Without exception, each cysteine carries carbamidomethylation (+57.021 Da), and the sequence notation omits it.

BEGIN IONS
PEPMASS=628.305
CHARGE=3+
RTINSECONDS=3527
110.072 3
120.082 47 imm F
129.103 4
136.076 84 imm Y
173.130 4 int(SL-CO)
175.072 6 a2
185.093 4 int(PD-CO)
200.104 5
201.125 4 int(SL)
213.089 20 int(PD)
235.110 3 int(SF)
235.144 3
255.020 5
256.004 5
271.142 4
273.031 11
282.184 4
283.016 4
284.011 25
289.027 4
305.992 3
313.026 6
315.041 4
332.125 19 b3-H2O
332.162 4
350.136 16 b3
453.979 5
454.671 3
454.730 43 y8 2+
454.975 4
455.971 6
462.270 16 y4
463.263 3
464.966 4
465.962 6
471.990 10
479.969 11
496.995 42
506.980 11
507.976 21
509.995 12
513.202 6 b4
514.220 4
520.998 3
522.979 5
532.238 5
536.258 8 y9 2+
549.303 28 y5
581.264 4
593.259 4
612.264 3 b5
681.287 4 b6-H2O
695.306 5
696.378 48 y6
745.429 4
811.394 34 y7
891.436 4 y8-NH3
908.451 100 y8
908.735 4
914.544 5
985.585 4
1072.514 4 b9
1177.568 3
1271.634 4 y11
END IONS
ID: DSFYVSLYPDFSSLSR
Estimated confidence: very high, 99%
Chemical formula: C87H123N19O28
Calculated monoisotopic mass: 1881.8785 Da
Matched intensity: 64%
Species: Homo sapiens
Observed mass: 1881.893 Da

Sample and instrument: Source species: Homo sapiens. The protease used was trypsin. MS2 fragmentation method: HCD.